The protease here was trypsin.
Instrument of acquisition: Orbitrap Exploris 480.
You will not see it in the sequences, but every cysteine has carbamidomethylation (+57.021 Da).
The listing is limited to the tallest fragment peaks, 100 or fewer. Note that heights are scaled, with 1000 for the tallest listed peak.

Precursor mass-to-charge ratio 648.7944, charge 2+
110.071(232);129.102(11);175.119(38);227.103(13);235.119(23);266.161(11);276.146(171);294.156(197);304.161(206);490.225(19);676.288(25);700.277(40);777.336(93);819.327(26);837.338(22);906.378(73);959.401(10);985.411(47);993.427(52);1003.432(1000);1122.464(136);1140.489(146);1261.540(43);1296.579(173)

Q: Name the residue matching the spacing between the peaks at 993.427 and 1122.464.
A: The two peaks differ by 129.037; this matches glutamate (E), residue mass 129.043.

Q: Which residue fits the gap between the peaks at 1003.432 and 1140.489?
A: gap=137.057; residue=histidine (H); residue mass=137.059

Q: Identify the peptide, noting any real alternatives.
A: {"GVHPETGEADER": 0.99}

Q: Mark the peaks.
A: 175.119 y1; 304.161 y2; 490.225 y4; 676.288 y6; 777.336 y7; 906.378 y8; 1003.432 y9; 1140.489 y10; 294.156 b3; 993.427 b10; 1122.464 b11; 276.146 b3-H2O; 129.102 a2; 266.161 a3; 1296.579 p; 227.103 PE internal; 235.119 HP internal; 110.071 imm. H

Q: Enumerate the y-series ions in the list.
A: y1, y2, y4, y6, y7, y8, y9 and y10.

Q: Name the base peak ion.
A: At m/z 1003.432 the ion is y9, which denotes the last 9 residues (PETGEADER), charge 1+.

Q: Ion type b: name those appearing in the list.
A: b3, b10 and b11.

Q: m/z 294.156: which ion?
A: The ion b3 accounts for m/z 294.156: the first 3 residues (GVH), charge 1+.